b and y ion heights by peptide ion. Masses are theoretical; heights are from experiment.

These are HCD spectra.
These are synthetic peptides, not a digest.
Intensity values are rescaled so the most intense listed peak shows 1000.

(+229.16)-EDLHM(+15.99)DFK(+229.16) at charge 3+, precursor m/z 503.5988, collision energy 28
(359.213,20) b1
(362.695,710) b4(2+)
(376.276,240) y1
(393.207,160) y4(2+)
(436.213,350) b5(2+)
(461.736,380) y5(2+)
(474.240,1000) b2
(493.726,280) b6(2+)
(518.278,740) y6(2+)
(523.344,380) y2
(567.260,50) b7(2+)
(587.324,460) b3
(638.371,430) y3
(724.383,170) b4
(785.406,230) y4

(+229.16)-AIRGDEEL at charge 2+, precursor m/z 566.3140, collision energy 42
(132.102,160) y1
(261.145,10) y2
(314.211,20) b4(2+)
(371.724,1000) b5(2+)
(414.291,220) b2
(436.245,210) b6(2+)
(500.767,140) b7(2+)
(627.414,30) b4
(718.337,20) y6
(742.441,20) b5
(871.484,10) b6
(1000.526,10) b7

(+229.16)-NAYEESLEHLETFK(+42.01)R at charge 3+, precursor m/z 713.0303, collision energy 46
(175.119,620) y1
(344.213,540) b1
(345.224,100) y2
(415.250,1000) b2
(492.293,120) y3
(578.314,770) b3
(593.341,320) y4
(707.356,860) b4
(708.354,220) b10(2+)
(722.383,420) y5
(835.467,460) y6
(836.399,740) b5
(923.431,420) b6
(972.526,180) y7
(1036.515,70) b7
(1165.557,120) b8